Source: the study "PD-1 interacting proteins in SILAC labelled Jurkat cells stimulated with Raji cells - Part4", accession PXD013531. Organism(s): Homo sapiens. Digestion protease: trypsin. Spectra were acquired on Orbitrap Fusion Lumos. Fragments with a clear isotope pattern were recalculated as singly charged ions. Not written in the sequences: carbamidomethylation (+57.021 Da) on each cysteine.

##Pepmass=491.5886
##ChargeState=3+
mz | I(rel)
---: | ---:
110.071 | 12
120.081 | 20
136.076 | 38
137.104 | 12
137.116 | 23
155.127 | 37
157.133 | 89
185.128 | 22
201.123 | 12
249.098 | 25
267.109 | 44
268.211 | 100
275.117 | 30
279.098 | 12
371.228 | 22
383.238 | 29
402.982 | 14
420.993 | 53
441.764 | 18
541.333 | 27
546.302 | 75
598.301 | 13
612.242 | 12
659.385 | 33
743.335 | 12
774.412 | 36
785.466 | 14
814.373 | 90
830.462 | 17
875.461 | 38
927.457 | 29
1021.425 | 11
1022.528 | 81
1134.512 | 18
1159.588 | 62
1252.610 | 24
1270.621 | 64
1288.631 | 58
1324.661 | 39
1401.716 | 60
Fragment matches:
  875.461 y7
  1022.528 y8 +F
  1159.588 y9 +H
  1288.631 y10 +E
  1401.716 y11 +L
  185.128 b2 +AL
  598.301 b5 +EHF
  1270.621 y10-H2O
  157.133 a2
  110.071 Imm-H
  120.081 Imm-F
Top candidate: ALEHFPM[Oxidation]LQKDK
Match confidence: probable, 90%
PTMs: oxidation on M7
Monoisotopic mass: 1471.7493 Da
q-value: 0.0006
Protein: Glycerol-3-phosphate dehydrogenase, mitochondrial (GPD2, P43304)
Residues: 200-211
Neutral mass: 1471.744 Da
Stretches of unproven order: P6-K12